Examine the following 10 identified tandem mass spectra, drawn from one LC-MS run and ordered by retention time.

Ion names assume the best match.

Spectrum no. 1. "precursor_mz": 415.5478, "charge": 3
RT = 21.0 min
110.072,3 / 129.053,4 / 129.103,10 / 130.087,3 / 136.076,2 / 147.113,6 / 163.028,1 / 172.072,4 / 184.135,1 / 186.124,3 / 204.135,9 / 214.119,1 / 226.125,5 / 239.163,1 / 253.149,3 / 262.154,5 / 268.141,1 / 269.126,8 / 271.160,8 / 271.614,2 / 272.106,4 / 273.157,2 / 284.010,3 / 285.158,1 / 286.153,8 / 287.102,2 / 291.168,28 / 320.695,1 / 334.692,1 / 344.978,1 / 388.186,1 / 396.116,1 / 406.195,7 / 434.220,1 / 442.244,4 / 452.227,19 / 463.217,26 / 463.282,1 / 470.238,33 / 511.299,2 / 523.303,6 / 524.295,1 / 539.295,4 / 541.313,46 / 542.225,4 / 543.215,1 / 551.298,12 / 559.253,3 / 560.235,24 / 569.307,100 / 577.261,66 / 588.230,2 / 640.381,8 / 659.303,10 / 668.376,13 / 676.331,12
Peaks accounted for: 147.113 -> y1 +K, 204.135 -> y2 +G, 291.168 -> y3 +S, 406.195 -> y4 +D, 463.217 -> y5 +G, 577.261 -> y6 +N, 676.331 -> y7 +V, 286.153 -> b2 +ER, 470.238 -> b4 +PS, 569.307 -> b5 +V, 285.158 -> b5(2+), 668.376 -> b6 +V, 334.692 -> b6(2+), 129.103 -> y1-H2O, 130.087 -> y1-NH3, 186.124 -> y2-H2O, 273.157 -> y3-H2O, 388.186 -> y4-H2O, 559.253 -> y6-H2O, 560.235 -> y6-NH3, 659.303 -> y7-NH3, 268.141 -> b2-H2O, 269.126 -> b2-NH3, 452.227 -> b4-H2O, 551.298 -> b5-H2O, 442.244 -> a4, 541.313 -> a5, 640.381 -> a6, 172.072 -> int(NG), 214.119 -> int(VN), 287.102 -> int(NGD)
Potential peptides:
1. ERPSVVNGDSGK (99%)
Monoisotopic mass: 1243.6157 Da

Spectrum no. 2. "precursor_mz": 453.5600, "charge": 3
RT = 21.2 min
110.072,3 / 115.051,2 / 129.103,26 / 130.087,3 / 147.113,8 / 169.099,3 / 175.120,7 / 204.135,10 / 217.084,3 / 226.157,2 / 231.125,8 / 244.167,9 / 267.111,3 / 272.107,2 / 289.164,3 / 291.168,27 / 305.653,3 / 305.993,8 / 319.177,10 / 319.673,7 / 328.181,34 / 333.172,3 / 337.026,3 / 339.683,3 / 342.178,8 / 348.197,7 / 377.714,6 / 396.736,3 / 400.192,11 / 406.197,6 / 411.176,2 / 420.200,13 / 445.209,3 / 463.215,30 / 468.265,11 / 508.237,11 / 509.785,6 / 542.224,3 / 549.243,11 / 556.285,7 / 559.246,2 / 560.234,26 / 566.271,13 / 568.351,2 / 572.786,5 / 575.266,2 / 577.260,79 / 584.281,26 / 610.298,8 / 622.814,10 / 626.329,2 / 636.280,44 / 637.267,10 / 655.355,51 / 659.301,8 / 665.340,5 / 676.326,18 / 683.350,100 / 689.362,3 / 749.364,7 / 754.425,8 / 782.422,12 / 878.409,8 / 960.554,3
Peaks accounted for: 147.113 -> y1 +K, 204.135 -> y2 +G, 291.168 -> y3 +S, 406.197 -> y4 +D, 463.215 -> y5 +G, 577.260 -> y6 +N, 676.326 -> y7 +V, 622.814 -> y12(2+), 115.051 -> b2 +GG, 400.192 -> b4 +ER, 584.281 -> b6 +PS, 683.350 -> b7 +V, 342.178 -> b7(2+), 782.422 -> b8 +V, 129.103 -> y1-H2O, 130.087 -> y1-NH3, 445.209 -> y5-H2O, 559.246 -> y6-H2O, 560.234 -> y6-NH3, 659.301 -> y7-NH3, 566.271 -> b6-H2O, 665.340 -> b7-H2O, 333.172 -> b7-H2O(2+), 556.285 -> a6, 655.355 -> a7, 754.425 -> a8
Potential peptides:
1. GGERPSVVNGDSGK (90%)
Monoisotopic mass: 1357.6586 Da

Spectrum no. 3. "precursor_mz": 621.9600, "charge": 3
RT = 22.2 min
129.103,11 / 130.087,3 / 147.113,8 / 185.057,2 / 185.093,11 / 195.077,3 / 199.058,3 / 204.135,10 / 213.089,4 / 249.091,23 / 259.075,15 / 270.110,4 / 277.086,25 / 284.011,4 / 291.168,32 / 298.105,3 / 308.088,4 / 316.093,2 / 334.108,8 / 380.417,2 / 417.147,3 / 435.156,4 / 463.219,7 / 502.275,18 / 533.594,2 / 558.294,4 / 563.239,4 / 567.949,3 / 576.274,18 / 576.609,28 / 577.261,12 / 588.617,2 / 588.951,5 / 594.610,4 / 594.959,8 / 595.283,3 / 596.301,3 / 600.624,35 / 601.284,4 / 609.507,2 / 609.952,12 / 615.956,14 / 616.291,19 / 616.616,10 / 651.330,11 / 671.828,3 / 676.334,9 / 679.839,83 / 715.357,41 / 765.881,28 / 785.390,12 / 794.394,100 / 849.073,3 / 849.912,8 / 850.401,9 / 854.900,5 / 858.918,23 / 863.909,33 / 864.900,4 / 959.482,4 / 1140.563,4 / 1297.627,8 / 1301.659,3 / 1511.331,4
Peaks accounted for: 147.113 -> y1 +K, 204.135 -> y2 +G, 291.168 -> y3 +S, 463.219 -> y5 +GD, 577.261 -> y6 +N, 676.334 -> y7 +V, 959.482 -> y10 +PSV, 558.294 -> y11(2+) +R, 1301.659 -> y13 +GE, 651.330 -> y13(2+), 679.839 -> y14(2+) +G, 715.357 -> y15(2+) +A, 765.881 -> y16(2+) +T, 794.394 -> y17(2+) +G, 858.918 -> y18(2+) +E, 277.086 -> b2 +M[+15.9949]E, 334.108 -> b3 +G, 435.156 -> b4 +T, 129.103 -> y1-H2O, 130.087 -> y1-NH3, 785.390 -> y17-H2O(2+), 849.912 -> y18-H2O(2+), 850.401 -> y18-NH3(2+), 213.089 -> b2-CH4SO, 259.075 -> b2-H2O, 270.110 -> b3-CH4SO, 316.093 -> b3-H2O, 417.147 -> b4-H2O, 249.091 -> a2, 600.624 -> precursor-CH4SO(3+), 615.956 -> precursor-H2O(3+), 185.093 -> int(PS), 616.291 -> precursor-H2O(3+) isotope
Potential peptides:
1. M[+15.9949]EGTAGGERPSVVNGDSGK (99%)
Monoisotopic mass: 1862.8429 Da

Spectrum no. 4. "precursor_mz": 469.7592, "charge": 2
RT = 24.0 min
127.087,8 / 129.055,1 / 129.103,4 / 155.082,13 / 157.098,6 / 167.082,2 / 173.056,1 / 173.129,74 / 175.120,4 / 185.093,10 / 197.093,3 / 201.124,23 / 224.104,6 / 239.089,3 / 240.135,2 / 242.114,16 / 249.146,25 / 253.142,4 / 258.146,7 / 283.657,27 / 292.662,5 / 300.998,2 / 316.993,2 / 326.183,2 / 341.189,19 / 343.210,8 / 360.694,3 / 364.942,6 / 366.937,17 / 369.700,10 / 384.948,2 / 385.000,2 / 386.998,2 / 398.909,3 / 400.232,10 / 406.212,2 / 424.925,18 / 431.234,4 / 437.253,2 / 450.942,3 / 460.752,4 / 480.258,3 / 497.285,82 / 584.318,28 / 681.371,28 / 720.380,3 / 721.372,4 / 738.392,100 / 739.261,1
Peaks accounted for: 175.120 -> y1 +R, 343.210 -> y3 +PA, 400.232 -> y4 +G, 497.285 -> y5 +P, 249.146 -> y5(2+), 584.318 -> y6 +S, 292.662 -> y6(2+), 681.371 -> y7 +P, 341.189 -> y7(2+), 738.392 -> y8 +G, 369.700 -> y8(2+), 201.124 -> b2 +SL, 258.146 -> b3 +G, 326.183 -> y3-NH3, 480.258 -> y5-NH3, 283.657 -> y6-H2O(2+), 720.380 -> y8-H2O, 721.372 -> y8-NH3, 360.694 -> y8-H2O(2+), 240.135 -> b3-H2O, 173.129 -> a2, 460.752 -> precursor-H2O(2+), 127.087 -> int(GP-CO), 155.082 -> int(GP), 157.098 -> int(PS-CO), 167.082 -> int(PS-H2O), 185.093 -> int(PS), 224.104 -> int(GPS-H2O), 242.114 -> int(GPS)
Potential peptides:
1. SLGPSPGPAR (99%)
Monoisotopic mass: 937.4981 Da

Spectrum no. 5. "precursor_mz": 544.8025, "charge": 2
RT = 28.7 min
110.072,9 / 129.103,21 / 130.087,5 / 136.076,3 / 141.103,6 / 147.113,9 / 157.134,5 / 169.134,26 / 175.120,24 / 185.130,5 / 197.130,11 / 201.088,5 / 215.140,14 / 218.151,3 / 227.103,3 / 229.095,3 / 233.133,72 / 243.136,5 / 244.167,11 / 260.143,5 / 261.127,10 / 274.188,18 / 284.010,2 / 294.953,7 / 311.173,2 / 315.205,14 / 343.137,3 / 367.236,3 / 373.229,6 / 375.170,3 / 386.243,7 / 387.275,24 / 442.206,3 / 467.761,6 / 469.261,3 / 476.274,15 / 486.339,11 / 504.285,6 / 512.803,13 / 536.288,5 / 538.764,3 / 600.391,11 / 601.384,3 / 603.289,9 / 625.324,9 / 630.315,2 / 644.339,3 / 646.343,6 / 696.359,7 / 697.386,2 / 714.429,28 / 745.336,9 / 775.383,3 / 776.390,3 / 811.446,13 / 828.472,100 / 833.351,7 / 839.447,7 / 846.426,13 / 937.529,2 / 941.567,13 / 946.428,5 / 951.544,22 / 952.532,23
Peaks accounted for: 175.120 -> y1 +R, 274.188 -> y2 +V, 387.275 -> y3 +I, 486.339 -> y4 +V, 600.391 -> y5 +N, 714.429 -> y6 +N, 828.472 -> y7 +N, 941.567 -> y8 +I, 261.127 -> b2 +M[+15.9949]I, 375.170 -> b3 +N, 811.446 -> y7-NH3, 197.130 -> b2-CH4SO, 311.173 -> b3-CH4SO, 233.133 -> a2, 512.803 -> precursor-CH4SO(2+), 536.288 -> precursor-NH3(2+), 229.095 -> int(NN), 343.137 -> int(NNN), 442.206 -> int(NNNV)
Potential peptides:
1. M[+15.9949]INNNVIVR (99%)
Monoisotopic mass: 1087.5808 Da

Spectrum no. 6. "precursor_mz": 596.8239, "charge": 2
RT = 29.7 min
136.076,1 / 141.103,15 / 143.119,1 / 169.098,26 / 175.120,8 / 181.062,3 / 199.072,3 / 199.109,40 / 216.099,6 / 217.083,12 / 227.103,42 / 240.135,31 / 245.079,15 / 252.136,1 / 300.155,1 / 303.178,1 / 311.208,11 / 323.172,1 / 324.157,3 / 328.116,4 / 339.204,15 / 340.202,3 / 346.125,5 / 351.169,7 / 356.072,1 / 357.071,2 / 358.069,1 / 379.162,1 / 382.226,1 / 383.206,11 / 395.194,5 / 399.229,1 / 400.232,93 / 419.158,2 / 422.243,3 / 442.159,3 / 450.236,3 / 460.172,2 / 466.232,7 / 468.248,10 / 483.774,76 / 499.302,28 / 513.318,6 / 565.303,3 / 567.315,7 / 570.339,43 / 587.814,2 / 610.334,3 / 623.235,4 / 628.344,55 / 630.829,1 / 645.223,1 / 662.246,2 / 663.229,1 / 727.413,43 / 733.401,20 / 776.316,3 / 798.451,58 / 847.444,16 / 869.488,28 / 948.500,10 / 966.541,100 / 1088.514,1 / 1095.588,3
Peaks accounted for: 175.120 -> y1 +R, 303.178 -> y3 +AG, 400.232 -> y4 +P, 499.302 -> y5 +V, 628.344 -> y6 +E, 727.413 -> y7 +V, 798.451 -> y8 +A, 869.488 -> y9 +A, 966.541 -> y10 +P, 483.774 -> y10(2+), 1095.588 -> y11 +E, 227.103 -> b2 +PE, 324.157 -> b3 +P, 395.194 -> b4 +A, 466.232 -> b5 +A, 565.303 -> b6 +V, 383.206 -> y4-NH3, 610.334 -> y6-H2O, 199.109 -> a2, 587.814 -> precursor-H2O(2+), 141.103 -> int(PA-CO), 169.098 -> int(PA), 240.135 -> int(PAA), 300.155 -> int(AVE), 339.204 -> int(PAAV), 399.229 -> int(AVEV), 468.248 -> int(PAAVE), 567.315 -> int(PAAVEV)
Potential peptides:
1. PEPAAVEVPAGR (99%)
Monoisotopic mass: 1191.6248 Da

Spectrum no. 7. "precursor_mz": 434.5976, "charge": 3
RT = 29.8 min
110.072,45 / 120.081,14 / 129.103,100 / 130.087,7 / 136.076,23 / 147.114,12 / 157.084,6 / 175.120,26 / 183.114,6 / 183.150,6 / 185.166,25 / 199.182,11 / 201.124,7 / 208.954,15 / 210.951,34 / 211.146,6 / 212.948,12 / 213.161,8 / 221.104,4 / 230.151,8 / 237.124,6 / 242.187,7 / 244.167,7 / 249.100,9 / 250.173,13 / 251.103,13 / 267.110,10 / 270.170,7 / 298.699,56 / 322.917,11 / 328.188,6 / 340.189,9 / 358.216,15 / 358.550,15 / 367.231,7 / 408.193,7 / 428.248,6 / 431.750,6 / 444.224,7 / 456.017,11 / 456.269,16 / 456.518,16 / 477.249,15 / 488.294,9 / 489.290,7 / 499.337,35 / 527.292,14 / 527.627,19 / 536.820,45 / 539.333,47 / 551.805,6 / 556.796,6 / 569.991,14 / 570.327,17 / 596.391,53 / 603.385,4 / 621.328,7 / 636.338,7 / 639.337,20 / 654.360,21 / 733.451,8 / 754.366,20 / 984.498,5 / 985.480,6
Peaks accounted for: 175.120 -> y1 +R, 499.337 -> y4 +PVK, 250.173 -> y4(2+), 596.391 -> y5 +P, 298.699 -> y5(2+), 733.451 -> y6 +H, 367.231 -> y6(2+), 431.750 -> y7(2+) +E, 488.294 -> y8(2+) +L, 536.820 -> y9(2+) +P, 358.216 -> y9(3+), 230.151 -> b2 +TK, 340.189 -> int(PLE), 477.249 -> int(PLEH), 110.072 -> Imm-H, 358.550 -> y9(3+) isotope
Potential peptides:
1. TKPLEHPPVKR (99%)
Monoisotopic mass: 1300.7616 Da

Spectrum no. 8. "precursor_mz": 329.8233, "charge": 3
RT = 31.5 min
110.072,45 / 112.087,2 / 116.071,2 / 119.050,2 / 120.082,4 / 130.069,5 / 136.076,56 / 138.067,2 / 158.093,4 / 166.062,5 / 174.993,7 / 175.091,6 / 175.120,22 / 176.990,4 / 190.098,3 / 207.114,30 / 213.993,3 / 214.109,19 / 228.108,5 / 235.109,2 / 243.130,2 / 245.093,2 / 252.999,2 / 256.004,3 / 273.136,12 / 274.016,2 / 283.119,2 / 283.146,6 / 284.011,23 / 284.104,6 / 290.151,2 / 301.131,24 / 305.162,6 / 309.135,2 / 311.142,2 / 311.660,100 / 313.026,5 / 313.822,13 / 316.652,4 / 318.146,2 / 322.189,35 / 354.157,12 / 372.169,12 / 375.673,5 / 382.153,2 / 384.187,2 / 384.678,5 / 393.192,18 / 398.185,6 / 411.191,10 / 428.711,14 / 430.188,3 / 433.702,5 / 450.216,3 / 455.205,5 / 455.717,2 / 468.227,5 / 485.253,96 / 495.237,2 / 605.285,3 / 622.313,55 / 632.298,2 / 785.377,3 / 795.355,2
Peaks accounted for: 175.120 -> y1 +R, 322.189 -> y2 +F, 485.253 -> y3 +Y, 243.130 -> y3(2+), 622.313 -> y4 +H, 311.660 -> y4(2+), 785.377 -> y5 +Y, 393.192 -> y5(2+), 428.711 -> y6(2+) +A, 158.093 -> y1-NH3, 305.162 -> y2-NH3, 468.227 -> y3-NH3, 605.285 -> y4-NH3, 384.678 -> y5-NH3(2+), 175.091 -> a2, 207.114 -> int(AY-CO), 235.109 -> int(AY), 273.136 -> int(YH-CO), 283.146 -> int(YF-CO), 301.131 -> int(YH), 311.142 -> int(YF), 372.169 -> int(AYH), 110.072 -> Imm-H, 112.087 -> Imm-R-NH3, 120.082 -> Imm-F, 136.076 -> Imm-Y
Potential peptides:
1. MAYHYFR (99%)
Monoisotopic mass: 986.4433 Da

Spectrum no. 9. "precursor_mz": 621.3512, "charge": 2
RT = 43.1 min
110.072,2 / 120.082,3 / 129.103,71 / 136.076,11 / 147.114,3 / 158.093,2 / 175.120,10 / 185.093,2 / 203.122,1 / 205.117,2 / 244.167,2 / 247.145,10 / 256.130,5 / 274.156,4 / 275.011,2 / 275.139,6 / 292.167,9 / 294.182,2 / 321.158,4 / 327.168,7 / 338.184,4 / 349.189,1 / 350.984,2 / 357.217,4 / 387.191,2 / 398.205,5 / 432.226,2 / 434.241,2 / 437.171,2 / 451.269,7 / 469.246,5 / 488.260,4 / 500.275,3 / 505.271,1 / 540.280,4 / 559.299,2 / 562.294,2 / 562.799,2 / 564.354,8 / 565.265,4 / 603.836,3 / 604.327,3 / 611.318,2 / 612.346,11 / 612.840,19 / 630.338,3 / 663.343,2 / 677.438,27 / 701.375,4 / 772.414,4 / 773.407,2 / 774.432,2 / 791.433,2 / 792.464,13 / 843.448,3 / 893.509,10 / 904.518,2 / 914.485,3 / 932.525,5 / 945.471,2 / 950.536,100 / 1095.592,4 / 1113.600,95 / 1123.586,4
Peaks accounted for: 175.120 -> y1 +R, 338.184 -> y2 +Y, 451.269 -> y3 +L, 564.354 -> y4 +L, 677.438 -> y5 +L, 792.464 -> y6 +D, 893.509 -> y7 +T, 950.536 -> y8 +G, 1113.600 -> y9 +Y, 292.167 -> b2 +KY, 349.189 -> b3 +G, 565.265 -> b5 +TD, 791.433 -> b7 +LL, 904.518 -> b8 +L, 158.093 -> y1-NH3, 321.158 -> y2-NH3, 434.241 -> y3-NH3, 932.525 -> y8-H2O, 1095.592 -> y9-H2O, 274.156 -> b2-H2O, 275.139 -> b2-NH3, 432.226 -> b4-H2O, 612.346 -> precursor-H2O(2+), 612.840 -> precursor-NH3(2+), 387.191 -> int(GTDL), 437.171 -> int(YGTD), 136.076 -> Imm-Y
Potential peptides:
1. KYGTDLLLYR (99%)
Monoisotopic mass: 1240.6816 Da

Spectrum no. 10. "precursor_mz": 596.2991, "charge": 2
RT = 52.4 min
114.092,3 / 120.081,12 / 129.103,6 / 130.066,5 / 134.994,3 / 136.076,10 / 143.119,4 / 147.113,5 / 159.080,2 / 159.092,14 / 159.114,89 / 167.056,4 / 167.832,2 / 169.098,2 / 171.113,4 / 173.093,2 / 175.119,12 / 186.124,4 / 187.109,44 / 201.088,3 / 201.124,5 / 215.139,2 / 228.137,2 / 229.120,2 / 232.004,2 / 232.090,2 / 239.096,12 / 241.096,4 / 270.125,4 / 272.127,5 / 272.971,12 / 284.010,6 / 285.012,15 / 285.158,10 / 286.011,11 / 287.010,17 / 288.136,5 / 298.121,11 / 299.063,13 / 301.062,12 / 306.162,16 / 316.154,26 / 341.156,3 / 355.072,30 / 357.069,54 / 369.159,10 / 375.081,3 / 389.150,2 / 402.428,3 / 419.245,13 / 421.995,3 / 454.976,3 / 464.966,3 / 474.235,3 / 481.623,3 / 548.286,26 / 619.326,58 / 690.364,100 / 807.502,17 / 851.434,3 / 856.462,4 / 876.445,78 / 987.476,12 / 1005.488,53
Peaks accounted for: 175.119 -> y1 +R, 306.162 -> y2 +M, 419.245 -> y3 +L, 548.286 -> y4 +E, 619.326 -> y5 +A, 690.364 -> y6 +A, 876.445 -> y7 +W, 1005.488 -> y8 +E, 187.109 -> b2 +SV, 316.154 -> b3 +E, 987.476 -> y8-H2O, 169.098 -> b2-H2O, 159.114 -> a2, 173.093 -> int(AE-CO), 201.088 -> int(AE), 201.124 -> int(VE-CO), 229.120 -> int(VE), 272.127 -> int(AAE), 159.092 -> Imm-W
Potential peptides:
1. SVEWAAELMR (99%)
Monoisotopic mass: 1190.5754 Da

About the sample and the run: Origin (species): Homo sapiens. Tandem mass spectra were obtained by HCD.